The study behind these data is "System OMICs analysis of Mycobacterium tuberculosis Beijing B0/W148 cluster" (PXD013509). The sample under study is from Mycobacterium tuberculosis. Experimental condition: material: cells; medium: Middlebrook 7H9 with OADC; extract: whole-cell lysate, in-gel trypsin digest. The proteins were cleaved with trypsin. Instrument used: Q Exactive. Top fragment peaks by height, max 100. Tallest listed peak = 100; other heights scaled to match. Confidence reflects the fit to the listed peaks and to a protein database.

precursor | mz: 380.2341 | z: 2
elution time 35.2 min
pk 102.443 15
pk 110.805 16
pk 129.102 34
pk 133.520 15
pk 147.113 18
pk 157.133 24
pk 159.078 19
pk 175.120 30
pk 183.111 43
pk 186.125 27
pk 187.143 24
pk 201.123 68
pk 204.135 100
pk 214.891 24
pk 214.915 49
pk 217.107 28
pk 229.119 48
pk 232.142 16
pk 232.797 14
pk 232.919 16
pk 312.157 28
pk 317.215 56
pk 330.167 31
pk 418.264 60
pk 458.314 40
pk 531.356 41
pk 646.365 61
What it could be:
1. LDLTLGK, probability 99%
Mods: none
Formula: C34H62N8O11
Calculated monoisotopic mass: 758.4538 Da
Mass error: -0.2 ppm
Intensity explained: 61%
Bond coverage: 6 of 6
Protein's organism: Mycobacterium tuberculosis
Precursor neutral mass: 758.454 Da
Order not fixed by the main ion series: none
Peaks accounted for: 129.102 = y1-18 | 147.113 = y1 | 186.125 = y2-18 | 201.123 = a2 | 204.135 = y2 | 229.119 = b2 | 312.157 = int DLT-18 | 317.215 = y3 | 330.167 = int DLT | 418.264 = y4 | 531.356 = y5 | 646.365 = y6